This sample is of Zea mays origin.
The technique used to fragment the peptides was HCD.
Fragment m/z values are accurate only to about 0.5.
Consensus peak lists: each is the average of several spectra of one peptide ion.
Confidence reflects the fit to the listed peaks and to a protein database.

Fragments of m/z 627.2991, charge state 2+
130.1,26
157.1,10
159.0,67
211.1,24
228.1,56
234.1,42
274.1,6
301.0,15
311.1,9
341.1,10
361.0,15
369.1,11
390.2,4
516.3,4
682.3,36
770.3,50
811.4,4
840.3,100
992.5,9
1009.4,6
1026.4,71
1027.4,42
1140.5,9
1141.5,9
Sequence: LNWASFSSGER
Assignment confidence: very high
PTMs: none; Molecular formula: C55H80N16O18; Intensity explained: 69%; Cleavages seen: 5 of 10
Fragment ions: {"840.3": "y8", "1026.4": "y9", "159.0": "imm(W)", "228.1": "b2", "1027.4": "y9 iso1", "682.3": "y6", "211.1": "b2-NH3", "361.0": "y3", "157.1": "y1-H2O", "1140.5": "y10", "1009.4": "y9-NH3"}